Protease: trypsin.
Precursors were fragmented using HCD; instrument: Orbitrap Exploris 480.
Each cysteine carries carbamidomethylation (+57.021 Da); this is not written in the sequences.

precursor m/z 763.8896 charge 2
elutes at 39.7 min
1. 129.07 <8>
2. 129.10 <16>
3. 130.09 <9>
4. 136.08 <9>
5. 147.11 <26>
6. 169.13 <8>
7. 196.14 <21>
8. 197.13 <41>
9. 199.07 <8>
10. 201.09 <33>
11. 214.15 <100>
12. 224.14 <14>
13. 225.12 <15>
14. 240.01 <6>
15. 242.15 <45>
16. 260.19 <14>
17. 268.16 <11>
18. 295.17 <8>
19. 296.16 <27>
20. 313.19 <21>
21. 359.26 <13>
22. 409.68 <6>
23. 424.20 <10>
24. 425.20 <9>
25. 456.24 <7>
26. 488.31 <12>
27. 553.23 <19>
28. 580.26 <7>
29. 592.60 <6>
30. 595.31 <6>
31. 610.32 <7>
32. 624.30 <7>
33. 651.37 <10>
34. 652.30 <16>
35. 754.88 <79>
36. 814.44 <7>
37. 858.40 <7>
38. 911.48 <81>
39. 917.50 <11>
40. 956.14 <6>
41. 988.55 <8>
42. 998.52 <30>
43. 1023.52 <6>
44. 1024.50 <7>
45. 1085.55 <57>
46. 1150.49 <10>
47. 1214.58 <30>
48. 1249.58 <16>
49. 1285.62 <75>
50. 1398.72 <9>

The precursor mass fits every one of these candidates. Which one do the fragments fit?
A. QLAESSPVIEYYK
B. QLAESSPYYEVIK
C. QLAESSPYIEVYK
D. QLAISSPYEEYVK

It's B: QLAESSPYYEVIK.

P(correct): 99%
Fragment matches:
| m/z | ion |
|---|---|
| 147.11 | y1 |
| 260.19 | y2 |
| 359.26 | y3 |
| 488.31 | y4 |
| 651.37 | y5 |
| 814.44 | y6 |
| 911.48 | y7 |
| 456.24 | y7^2 |
| 998.52 | y8 |
| 1085.55 | y9 |
| 1214.58 | y10 |
| 1285.62 | y11 |
| 1398.72 | y12 |
| 242.15 | b2 |
| 313.19 | b3 |
| 129.10 | y1-H2O |
| 130.09 | y1-NH3 |
| 224.14 | b2-H2O |
| 225.12 | b2-NH3 |
| 295.17 | b3-H2O |
| 296.16 | b3-NH3 |
| 425.20 | b4-NH3 |
| 858.40 | b8-H2O |
| 1150.49 | b10-H2O |
| 1249.58 | b11-H2O |
| 214.15 | a2 |
| 754.88 | parent-H2O^2 |
| 201.09 | internal-AE |
| 553.23 | internal-PYYE |
| 652.30 | internal-PYYEV |
| 136.08 | imm Y |